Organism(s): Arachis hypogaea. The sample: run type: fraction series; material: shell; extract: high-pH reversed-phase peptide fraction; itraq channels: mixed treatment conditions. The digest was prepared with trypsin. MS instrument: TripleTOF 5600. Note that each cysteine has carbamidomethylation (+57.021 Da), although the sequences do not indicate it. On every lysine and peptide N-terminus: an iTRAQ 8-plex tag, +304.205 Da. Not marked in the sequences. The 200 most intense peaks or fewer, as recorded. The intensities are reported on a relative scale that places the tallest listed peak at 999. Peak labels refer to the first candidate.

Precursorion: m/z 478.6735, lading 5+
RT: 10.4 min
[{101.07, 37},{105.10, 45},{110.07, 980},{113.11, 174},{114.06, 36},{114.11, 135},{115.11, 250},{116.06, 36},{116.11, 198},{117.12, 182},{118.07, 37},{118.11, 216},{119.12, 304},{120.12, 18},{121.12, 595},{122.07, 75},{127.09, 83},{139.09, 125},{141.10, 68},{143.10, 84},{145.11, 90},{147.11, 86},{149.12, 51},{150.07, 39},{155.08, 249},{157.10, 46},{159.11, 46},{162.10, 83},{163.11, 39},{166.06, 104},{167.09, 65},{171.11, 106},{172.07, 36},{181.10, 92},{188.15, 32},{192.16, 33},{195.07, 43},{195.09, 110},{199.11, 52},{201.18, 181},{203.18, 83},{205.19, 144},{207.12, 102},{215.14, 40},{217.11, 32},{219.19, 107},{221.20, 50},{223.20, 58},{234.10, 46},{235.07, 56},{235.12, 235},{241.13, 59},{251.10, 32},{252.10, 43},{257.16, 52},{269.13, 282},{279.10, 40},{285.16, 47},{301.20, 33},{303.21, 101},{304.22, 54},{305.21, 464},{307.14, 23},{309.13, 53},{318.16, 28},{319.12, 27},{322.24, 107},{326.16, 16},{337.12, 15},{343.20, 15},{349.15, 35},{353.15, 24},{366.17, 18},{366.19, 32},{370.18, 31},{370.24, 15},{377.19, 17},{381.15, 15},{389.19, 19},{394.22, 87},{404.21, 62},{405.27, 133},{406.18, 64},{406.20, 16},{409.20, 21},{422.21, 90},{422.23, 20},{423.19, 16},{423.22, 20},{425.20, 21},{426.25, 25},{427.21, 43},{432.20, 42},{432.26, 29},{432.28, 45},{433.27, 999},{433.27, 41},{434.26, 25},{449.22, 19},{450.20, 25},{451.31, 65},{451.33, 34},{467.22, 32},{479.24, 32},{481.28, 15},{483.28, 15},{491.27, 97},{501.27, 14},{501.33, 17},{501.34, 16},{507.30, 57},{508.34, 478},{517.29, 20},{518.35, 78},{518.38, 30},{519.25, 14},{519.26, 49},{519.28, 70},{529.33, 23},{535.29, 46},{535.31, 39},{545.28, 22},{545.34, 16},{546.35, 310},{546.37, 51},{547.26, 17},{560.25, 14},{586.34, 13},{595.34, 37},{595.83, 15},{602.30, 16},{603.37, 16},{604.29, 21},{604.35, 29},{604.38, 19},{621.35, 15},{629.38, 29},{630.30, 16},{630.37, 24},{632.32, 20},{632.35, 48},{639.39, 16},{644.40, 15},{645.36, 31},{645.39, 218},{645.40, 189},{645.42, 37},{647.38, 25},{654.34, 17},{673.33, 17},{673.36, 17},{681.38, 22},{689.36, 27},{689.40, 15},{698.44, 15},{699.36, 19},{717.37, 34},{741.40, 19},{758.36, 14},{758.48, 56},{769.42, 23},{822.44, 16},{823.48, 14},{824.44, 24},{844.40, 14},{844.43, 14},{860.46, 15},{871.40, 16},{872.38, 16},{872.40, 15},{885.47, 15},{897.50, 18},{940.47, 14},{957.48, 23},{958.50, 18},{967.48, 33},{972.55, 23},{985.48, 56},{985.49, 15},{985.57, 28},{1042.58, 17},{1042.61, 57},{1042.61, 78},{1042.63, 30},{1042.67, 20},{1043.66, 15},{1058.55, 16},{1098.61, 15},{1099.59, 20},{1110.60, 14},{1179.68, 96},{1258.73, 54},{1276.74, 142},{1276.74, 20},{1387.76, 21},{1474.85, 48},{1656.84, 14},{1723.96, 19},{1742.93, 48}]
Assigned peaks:
451.31 y1+
508.34 y2+
645.40 y3+
758.48 y4+
1042.63 y8+
1179.68 y9+
1276.74 y10+
426.25 y10+++
689.40 y11++
1474.85 y12+
1742.93 y15+
433.27 b1+
546.35 b2+
529.33 b2-NH3+
629.38 b3-H2O+
630.37 b3-NH3+
897.50 b6-H2O+
405.27 a1+
518.35 a2+
172.07 internal GGG
285.16 internal GGGL
309.13 internal HGGG
406.18 internal PHGGG
467.22 internal PGNPT
547.26 internal PTPHGG
110.07 imm. H
305.21 cleaved tag
113.11 tag reporter
114.11 tag reporter
115.11 tag reporter
116.11 tag reporter
117.12 tag reporter
118.11 tag reporter
119.12 tag reporter
120.12 tag reporter
121.12 tag reporter
Leading candidate: QLTPGNPTPHGGGLIHGK, probability 99%
Modifications: only the fixed ones; Intensity explained: 41%; Backbone bonds with an ion: 12 of 17; Observed mass: 2388.331 Da